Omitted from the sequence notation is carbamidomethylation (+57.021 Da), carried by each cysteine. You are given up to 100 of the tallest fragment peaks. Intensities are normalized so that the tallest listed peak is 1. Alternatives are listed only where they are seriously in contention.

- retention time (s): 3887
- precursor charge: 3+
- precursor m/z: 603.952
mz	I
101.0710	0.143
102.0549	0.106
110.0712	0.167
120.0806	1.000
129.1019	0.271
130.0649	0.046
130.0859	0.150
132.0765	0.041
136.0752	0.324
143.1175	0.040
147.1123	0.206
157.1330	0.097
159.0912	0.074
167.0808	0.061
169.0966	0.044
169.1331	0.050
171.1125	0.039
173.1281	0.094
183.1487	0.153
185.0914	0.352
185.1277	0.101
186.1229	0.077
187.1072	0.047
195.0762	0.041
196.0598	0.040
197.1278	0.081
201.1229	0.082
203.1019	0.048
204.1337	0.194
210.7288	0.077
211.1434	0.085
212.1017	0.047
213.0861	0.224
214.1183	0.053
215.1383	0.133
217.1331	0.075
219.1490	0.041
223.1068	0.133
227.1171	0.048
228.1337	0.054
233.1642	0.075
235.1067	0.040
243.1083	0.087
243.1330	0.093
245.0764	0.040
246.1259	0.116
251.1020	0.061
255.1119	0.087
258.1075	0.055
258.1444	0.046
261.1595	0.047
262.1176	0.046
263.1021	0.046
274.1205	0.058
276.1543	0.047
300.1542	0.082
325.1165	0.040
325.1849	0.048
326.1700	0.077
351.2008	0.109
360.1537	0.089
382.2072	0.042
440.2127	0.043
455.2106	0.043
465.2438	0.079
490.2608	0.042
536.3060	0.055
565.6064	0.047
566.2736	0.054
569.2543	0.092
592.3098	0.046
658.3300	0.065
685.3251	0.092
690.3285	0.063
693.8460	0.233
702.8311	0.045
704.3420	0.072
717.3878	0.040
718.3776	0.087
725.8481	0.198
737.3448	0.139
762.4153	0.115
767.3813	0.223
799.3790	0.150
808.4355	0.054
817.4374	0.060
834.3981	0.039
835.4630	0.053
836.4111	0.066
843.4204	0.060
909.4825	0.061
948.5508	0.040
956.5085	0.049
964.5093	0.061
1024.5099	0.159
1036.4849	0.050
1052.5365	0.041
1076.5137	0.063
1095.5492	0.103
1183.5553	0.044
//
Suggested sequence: DPFAM[Oxidation]RPFFGYNFGK
Assignment confidence: 0.99
Calculated monoisotopic mass: 1808.8345 Da | Matched intensity: 45% | Protein match: phosphoenolpyruvate carboxykinase (GTP) (LOC116303070, A0A6P8IMW7) | Residues: 500-514 | Observed mass: 1808.834 Da | Residues whose order the peaks leave open: M5-R6, P7-F9, G10-Y11
Peak identities: immonium F (120.0806), y1-H2O (129.1019), y1-NH3 (130.0859), immonium Y (136.0752), y1 (147.1123), a2 (185.0914), y2-H2O (186.1229), y2-NH3 (187.1072), b2-H2O (195.0762), y2 (204.1337), b2 (213.0861), y3 (351.2008), b3 (360.1537), y4 (465.2438), y14^3 (565.6064), y11-CH4SO^2 (658.3300), y6 (685.3251), y11^2 (690.3285), y12-CH4SO^2 (693.8460), y12^2 (725.8481), y13-CH4SO^2 (767.3813), y13^2 (799.3790), y9 (1076.5137)

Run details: Species sampled: Actinia fragacea. Conditions of this sample: material: nematocysts; extract: SDT buffer protein extract, trypsin digest. Enzyme used for proteolysis: trypsin. Data were collected on Q Exactive HF.